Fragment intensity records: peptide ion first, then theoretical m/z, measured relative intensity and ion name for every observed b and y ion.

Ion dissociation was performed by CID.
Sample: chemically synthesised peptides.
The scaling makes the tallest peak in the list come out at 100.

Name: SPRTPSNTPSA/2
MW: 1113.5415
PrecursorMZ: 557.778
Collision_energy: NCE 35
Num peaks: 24
177.087 2 y2
185.092 6 b2
270.150 1 b5^2+
274.140 59 y3
341.193 3 b3
370.688 1 b7^2+
375.187 9 y4
421.212 3 b8^2+
442.241 8 b4
465.736 1 y9^2+
469.738 9 b9^2+
489.230 1 y5
513.254 25 b10^2+
539.294 1 b5
576.262 1 y6
626.326 3 b6
673.315 8 y7
740.369 13 b7
774.363 3 y8
841.416 100 b8
930.464 1 y9
938.469 1 b9
1025.501 1 b10
1027.517 1 y10

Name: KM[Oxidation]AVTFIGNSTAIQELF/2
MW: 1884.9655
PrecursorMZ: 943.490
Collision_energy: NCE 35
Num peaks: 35
276.138 1 b2
279.170 2 y2
347.175 3 b3
408.213 5 y3
446.243 18 b4
533.273 2 b10^2+
536.271 22 y4
547.291 13 b5
583.797 1 b11^2+
619.316 4 b12^2+
649.356 9 y5
694.359 25 b6
720.393 4 y6
739.887 12 b14^2+
804.409 85 b15^2+
807.443 100 b7
821.440 6 y7
860.951 93 b16^2+
864.465 10 b8
908.472 10 y8
978.508 17 b9
1022.515 5 y9
1065.540 15 b10
1079.537 52 y10
1166.587 15 b11
1192.621 22 y11
1237.625 30 b12
1339.689 11 y12
1350.709 66 b13
1440.737 16 y13
1478.767 18 b14
1539.805 1 y14
1607.810 4 b15
1610.842 2 y15
1720.894 1 b16

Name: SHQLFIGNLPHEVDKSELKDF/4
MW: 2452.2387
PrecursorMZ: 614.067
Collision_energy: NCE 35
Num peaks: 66
205.108 1 y3^2+
225.098 15 b2
281.113 2 y2
289.492 1 y7^3+
307.158 1 b5^2+
326.171 1 y5^2+
353.157 10 b3
360.857 1 y9^3+
363.700 2 b6^2+
369.687 4 y6^2+
392.211 2 b7^2+
409.208 3 y3
415.556 1 b11^3+
433.735 4 y7^2+
449.233 6 b8^2+
449.558 6 y11^3+
458.570 3 b12^3+
466.241 9 b4
481.909 21 y12^3+
491.248 2 y8^2+
505.775 8 b9^2+
519.603 6 y13^3+
522.292 13 y4
554.301 9 b10^2+
557.618 7 y14^3+
576.625 16 y15^3+
605.304 14 y10^2+
614.320 1 y16^3+
622.830 1 b11^2+
644.659 7 b17^3+
651.335 5 y5
673.833 12 y11^2+
682.353 4 b18^3+
687.352 3 b12^2+
701.037 12 y18^3+
722.359 100 y12^2+
725.052 13 b19^3+
726.393 12 b6
736.886 5 b13^2+
738.367 62 y6
743.723 9 y19^3+
763.394 12 b20^3+
778.901 6 y13^2+
783.415 5 b7
789.409 6 y20^3+
794.399 12 b14^2+
835.923 13 y14^2+
858.447 7 b15^2+
864.434 58 y15^2+
866.462 5 y7
897.458 13 b8
901.963 1 b16^2+
920.976 27 y16^2+
966.484 1 b17^2+
981.489 2 y8
994.510 11 y17^2+
1010.542 5 b9
1051.052 1 y18^2+
1080.557 2 y9
1087.074 1 b19^2+
1144.587 1 b20^2+
1209.600 2 y10
1346.659 1 y11
1373.696 1 b12
1443.711 1 y12
1472.765 1 b13

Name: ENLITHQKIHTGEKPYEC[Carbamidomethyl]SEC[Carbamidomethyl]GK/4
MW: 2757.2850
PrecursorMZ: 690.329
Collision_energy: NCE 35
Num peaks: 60
204.134 2 y2
244.093 21 b2
247.107 1 y4^2+
290.623 2 y5^2+
322.179 1 b8^3+
357.177 23 b3
364.165 26 y3
370.639 4 y6^2+
405.560 4 b10^3+
419.846 1 y10^3+
439.242 1 b11^3+
458.249 4 b12^3+
462.860 2 y11^3+
470.261 4 b4
482.764 1 b8^2+
493.208 4 y4
501.263 4 b13^3+
515.550 1 y13^3+
516.692 8 y8^2+
539.306 16 b9^2+
543.962 12 b14^3+
565.218 26 y9^2+
571.309 10 b5
576.313 3 b15^3+
580.240 18 y5
598.931 77 y15^3+
607.836 36 b10^2+
630.667 26 b16^3+
641.629 20 y16^3+
658.359 70 b11^2+
684.316 1 y17^3+
708.367 6 b6
722.298 41 y12^2+
727.025 4 b18^3+
730.002 65 y18^3+
740.270 26 y6
751.392 7 b13^2+
772.821 100 y13^2+
799.050 7 b20^3+
801.379 86 y20^3+
815.439 9 b14^2+
836.426 7 b7
852.393 10 b21^3+
869.313 21 y7
871.400 28 b22^3+
897.893 18 y15^2+
945.497 4 b16^2+
961.940 10 y16^2+
964.521 10 b8
1010.018 1 b17^2+
1025.970 5 y17^2+
1032.376 13 y8
1077.605 4 b9
1129.429 31 y9
1133.550 1 b19^2+
1198.071 1 b20^2+
1257.524 2 y10
1315.712 1 b11
1372.733 1 b12
1443.588 1 y12

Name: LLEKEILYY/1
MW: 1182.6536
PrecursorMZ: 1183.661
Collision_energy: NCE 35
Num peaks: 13
345.145 1 y2
356.218 1 b3
458.229 1 y3
484.313 5 b4
571.313 1 y4
613.356 10 b5
700.355 1 y5
726.440 21 b6
828.450 3 y6
839.524 47 b7
957.493 5 y7
1002.587 100 b8
1070.577 1 y8

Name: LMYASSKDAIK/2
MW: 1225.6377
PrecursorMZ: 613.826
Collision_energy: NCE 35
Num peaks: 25
245.132 12 b2
260.197 5 y2
331.198 17 y6^2+
331.234 17 y3
391.199 4 b7^2+
408.195 20 b3
410.232 6 y8^2+
446.261 12 y4
479.232 6 b4
484.231 4 b9^2+
491.764 100 y9^2+
540.773 13 b10^2+
557.284 33 y10^2+
566.264 6 b5
574.356 10 y5
653.296 1 b6
661.388 15 y6
748.420 34 y7
781.391 5 b7
819.457 30 y8
896.418 12 b8
967.455 7 b9
982.520 99 y9
1080.539 31 b10
1113.561 1 y10

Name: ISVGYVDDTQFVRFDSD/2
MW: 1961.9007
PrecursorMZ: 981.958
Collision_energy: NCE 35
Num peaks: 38
300.192 1 b3
336.104 1 y3
357.213 1 b4
483.172 6 y4
507.238 2 y8^2+
520.277 5 b5
615.275 1 y10^2+
619.345 4 b6
639.273 100 y5
722.323 1 y12^2+
734.372 7 b7
738.342 20 y6
740.875 6 b13^2+
803.855 2 y13^2+
814.409 8 b14^2+
832.365 4 y14^2+
849.399 13 b8
871.923 50 b15^2+
881.900 32 y15^2+
885.410 28 y7
915.439 22 b16^2+
925.416 8 y16^2+
950.447 7 b9
1013.469 10 y8
1078.505 9 b10
1114.516 16 y9
1225.573 7 b11
1229.543 16 y10
1324.642 25 b12
1344.570 39 y11
1443.639 27 y12
1480.743 20 b13
1606.702 5 y13
1627.812 2 b14
1663.724 8 y14
1742.838 1 b15
1762.792 1 y15
1849.824 1 y16

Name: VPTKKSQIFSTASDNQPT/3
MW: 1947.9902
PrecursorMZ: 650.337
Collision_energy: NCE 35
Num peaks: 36
197.128 1 b2
217.118 6 y2
298.176 1 b3
345.177 1 y3
385.232 1 b7^2+
426.271 1 b4
441.774 1 b8^2+
459.220 1 y4
515.308 1 b9^2+
554.366 1 b5
558.824 1 b10^2+
574.247 1 y5
609.348 2 b11^2+
644.867 1 b12^2+
661.279 1 y6
688.383 1 b13^2+
732.316 1 y7
745.896 3 b14^2+
762.370 1 y14^2+
769.457 1 b7
802.918 4 b15^2+
826.418 1 y15^2+
833.364 1 y8
866.947 100 b16^2+
882.541 1 b8
915.473 1 b17^2+
920.396 1 y9
925.468 1 y17^2+
1029.609 1 b9
1067.464 1 y10
1116.641 1 b10
1180.548 1 y11
1217.689 1 b11
1288.726 1 b12
1308.607 1 y12
1490.785 1 b14

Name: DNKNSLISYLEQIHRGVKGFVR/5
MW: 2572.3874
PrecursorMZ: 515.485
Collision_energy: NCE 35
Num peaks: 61
175.119 4 y1
179.590 1 b3^2+
211.132 1 y3^2+
230.077 3 b2
236.611 1 b4^2+
239.642 1 y4^2+
274.187 2 y2
280.127 5 b5^2+
303.690 1 y5^2+
306.859 1 y8^3+
352.546 4 y9^3+
353.224 2 y6^2+
358.172 3 b3
390.240 3 y10^3+
421.256 3 y3
436.727 6 b8^2+
459.785 3 y8^2+
472.215 14 b4
478.277 11 y4
513.635 1 y13^3+
528.315 9 y9^2+
552.618 2 b14^3+
559.247 34 b5
574.801 6 b10^2+
604.651 4 b15^3+
606.372 9 y5
623.659 4 b16^3+
639.322 6 b11^2+
648.886 15 y11^2+
656.681 10 b17^3+
672.331 100 b6
672.390 100 y17^3+
699.380 4 b18^3+
701.401 3 y18^3+
703.352 2 b12^2+
705.441 3 y6
713.407 7 y12^2+
718.387 1 b19^3+
739.415 1 y19^3+
762.462 2 y7
767.410 4 b20^3+
769.949 5 y13^2+
785.415 18 b7
800.432 1 b21^3+
820.127 1 y21^3+
828.423 1 b14^2+
851.481 2 y14^2+
872.447 4 b8
894.997 1 y15^2+
906.474 1 b15^2+
951.539 1 y16^2+
984.518 1 b17^2+
1035.510 2 b9
1048.566 1 b18^2+
1051.597 1 y18^2+
1108.619 1 y19^2+
1148.595 1 b10
1150.611 1 b20^2+
1168.706 1 y10
1296.765 1 y11
1405.696 1 b12

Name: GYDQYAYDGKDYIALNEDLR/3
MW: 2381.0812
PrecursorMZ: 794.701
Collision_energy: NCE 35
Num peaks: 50
221.092 1 b2
266.640 1 y4^2+
288.203 14 y2
323.661 1 y5^2+
336.119 4 b3
380.203 2 y6^2+
403.230 7 y3
415.722 6 y7^2+
464.178 6 b4
472.264 6 y8^2+
532.273 16 y4
581.246 2 b10^2+
611.309 2 y10^2+
627.241 10 b5
638.759 4 b11^2+
646.315 86 y5
675.357 4 y11^2+
698.278 13 b6
703.867 13 y12^2+
720.291 27 b12^2+
759.400 72 y6
761.381 20 y13^2+
776.833 57 b13^2+
812.352 48 b14^2+
830.437 100 y7
842.912 27 y14^2+
861.341 14 b7
868.894 69 b15^2+
878.431 43 y15^2+
925.915 9 b16^2+
943.521 17 y8
959.963 27 y16^2+
976.368 8 b8
990.437 16 b17^2+
1023.992 4 y17^2+
1033.390 6 b9
1047.950 10 b18^2+
1081.505 15 y18^2+
1104.492 18 b19^2+
1106.584 5 y9
1161.485 6 b10
1221.611 2 y10
1276.512 4 b11
1349.706 1 y11
1406.727 1 y12
1439.575 9 b12
1521.754 1 y13
1552.659 7 b13
1623.696 2 b14
1736.780 1 b15

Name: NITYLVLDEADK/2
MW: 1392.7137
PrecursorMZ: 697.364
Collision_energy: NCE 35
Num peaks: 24
228.134 18 b2
262.140 4 y2
329.182 6 b3
333.177 4 y3
395.203 1 y7^2+
462.219 10 y4
492.245 4 b4
533.277 1 y9^2+
577.246 54 y5
583.801 5 y10^2+
605.329 18 b5
640.343 3 y11^2+
690.330 33 y6
704.398 6 b6
789.399 39 y7
817.482 29 b7
902.483 34 y8
932.509 21 b8
1061.551 5 b9
1065.546 30 y9
1132.589 8 b10
1166.594 100 y10
1247.615 7 b11
1279.678 1 y11

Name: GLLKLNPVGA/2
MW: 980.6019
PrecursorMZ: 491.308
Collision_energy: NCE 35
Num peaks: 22
147.076 3 y2
171.113 2 b2
246.145 1 y3
263.192 1 b5^2+
284.197 2 b3
343.198 18 y4
368.739 23 b7^2+
406.255 2 y8^2+
412.292 3 b4
418.274 100 b8^2+
446.784 59 b9^2+
457.241 10 y5
462.797 1 y9^2+
525.376 8 b5
570.325 3 y6
639.419 23 b6
698.420 4 y7
736.472 1 b7
811.504 7 y8
835.540 15 b8
892.561 1 b9
924.588 1 y9